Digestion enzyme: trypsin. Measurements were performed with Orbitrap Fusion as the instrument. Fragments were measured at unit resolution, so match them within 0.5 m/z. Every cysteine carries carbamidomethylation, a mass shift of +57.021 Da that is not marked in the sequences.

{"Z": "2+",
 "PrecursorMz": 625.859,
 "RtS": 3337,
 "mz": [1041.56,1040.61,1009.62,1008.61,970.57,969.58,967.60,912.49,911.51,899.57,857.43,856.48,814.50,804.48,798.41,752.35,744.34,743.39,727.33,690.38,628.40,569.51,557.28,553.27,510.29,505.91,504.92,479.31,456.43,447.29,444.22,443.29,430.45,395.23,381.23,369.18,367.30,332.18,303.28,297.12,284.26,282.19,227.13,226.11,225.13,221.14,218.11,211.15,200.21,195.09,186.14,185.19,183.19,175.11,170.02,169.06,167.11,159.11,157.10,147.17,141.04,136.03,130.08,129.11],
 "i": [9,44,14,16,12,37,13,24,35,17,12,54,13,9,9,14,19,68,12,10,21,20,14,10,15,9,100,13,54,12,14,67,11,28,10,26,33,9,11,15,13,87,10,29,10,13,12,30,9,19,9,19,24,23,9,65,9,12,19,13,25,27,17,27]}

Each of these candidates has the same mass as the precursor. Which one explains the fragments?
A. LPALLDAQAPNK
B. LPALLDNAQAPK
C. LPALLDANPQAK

Select C (LPALLDANPQAK). Series b and y, matched ions: 11 for A, 11 for B and 13 for C.

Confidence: almost certain, 99%
What each peak is: 129.11 (y1-H2O) | 147.17 (y1) | 183.19 (a2) | 200.21 (y2-H2O) | 211.15 (b2) | 218.11 (y2) | 282.19 (b3) | 367.30 (a4) | 395.23 (b4) | 443.29 (y4) | 444.22 (y4 isotope) | 557.28 (y5) | 569.51 (y11(2+)) | 628.40 (y6) | 743.39 (y7) | 744.34 (y7 isotope) | 856.48 (y8) | 857.43 (y8 isotope) | 969.58 (y9) | 970.57 (y9 isotope) | 1040.61 (y10) | 1041.56 (y10 isotope)